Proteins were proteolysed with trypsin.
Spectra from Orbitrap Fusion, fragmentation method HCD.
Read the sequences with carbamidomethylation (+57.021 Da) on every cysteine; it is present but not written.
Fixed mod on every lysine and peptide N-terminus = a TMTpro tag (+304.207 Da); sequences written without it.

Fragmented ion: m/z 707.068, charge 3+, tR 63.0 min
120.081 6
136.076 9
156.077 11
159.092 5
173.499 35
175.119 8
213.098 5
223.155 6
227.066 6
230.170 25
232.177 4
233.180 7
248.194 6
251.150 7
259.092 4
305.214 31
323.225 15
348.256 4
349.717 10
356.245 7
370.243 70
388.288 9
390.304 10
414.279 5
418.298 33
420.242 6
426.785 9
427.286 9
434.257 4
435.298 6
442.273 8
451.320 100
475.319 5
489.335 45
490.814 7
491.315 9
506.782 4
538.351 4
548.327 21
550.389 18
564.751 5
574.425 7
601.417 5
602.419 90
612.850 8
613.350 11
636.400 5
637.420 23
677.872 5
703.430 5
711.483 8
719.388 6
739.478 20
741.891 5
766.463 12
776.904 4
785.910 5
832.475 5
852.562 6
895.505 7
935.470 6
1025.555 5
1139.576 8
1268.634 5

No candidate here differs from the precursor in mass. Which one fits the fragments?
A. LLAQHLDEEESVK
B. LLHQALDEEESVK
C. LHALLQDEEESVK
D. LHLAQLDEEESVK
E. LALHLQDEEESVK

(E)
How many b and y ions match? 12 for A, 11 for B, 15 for C, 13 for D and 17 for E.

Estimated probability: 0.99
Labelled peaks: {"int. LH-28": 223.155, "int. LH": 251.150, "int. EE": 259.092, "intact tag": 305.214, "b4^2+": 370.243, "a1": 390.304, "b1": 418.298, "b5^2+": 426.785, "b5^2+ M+1": 427.286, "y1": 451.320, "b2": 489.335, "b6^2+": 490.814, "b7^2+": 548.327, "y2": 550.389, "a3": 574.425, "b3": 602.419, "b8^2+": 612.850, "b8^2+ M+1": 613.350, "y3": 637.420, "a4": 711.483, "b4": 739.478, "b10^2+": 741.891, "y4": 766.463, "b5": 852.562, "y5": 895.505, "y7": 1139.576}